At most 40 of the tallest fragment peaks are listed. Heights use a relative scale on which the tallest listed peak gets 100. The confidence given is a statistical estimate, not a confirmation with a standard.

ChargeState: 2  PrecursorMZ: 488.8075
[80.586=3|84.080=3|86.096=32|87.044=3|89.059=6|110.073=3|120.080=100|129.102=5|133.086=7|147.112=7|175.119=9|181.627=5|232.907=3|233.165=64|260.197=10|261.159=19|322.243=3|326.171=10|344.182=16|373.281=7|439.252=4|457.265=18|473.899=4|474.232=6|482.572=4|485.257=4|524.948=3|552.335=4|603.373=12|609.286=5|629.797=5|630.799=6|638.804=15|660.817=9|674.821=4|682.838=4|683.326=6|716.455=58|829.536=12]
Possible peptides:
1. FLLTEILK (65%)
2. FLLTELLK (35%)
Leucine and isoleucine cannot be told apart here.
Observed mass: 975.600 Da
Explained peaks under the best match:
84.080 immonium K-NH3
86.096 immonium L/I
120.080 immonium F
129.102 y1-H2O
147.112 y1
233.165 a2
260.197 y2
261.159 b2
326.171 int. LTE-H2O
344.182 int. LTE
373.281 y3
457.265 int. LLTE
603.373 y5
716.455 y6
829.536 y7

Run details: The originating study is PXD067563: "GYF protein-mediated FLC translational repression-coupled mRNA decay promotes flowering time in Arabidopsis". The sample was prepared from Arabidopsis thaliana. Sample conditions: material: seedlings; time: 1 week old; genotype: wild type; treatment: GFP-Trap pull-down; extract: GFP-Trap immunoprecipitate, on-bead digest. The enzyme used for digestion was trypsin. The measurements used Orbitrap Eclipse as the mass spectrometer and HCD for fragmentation.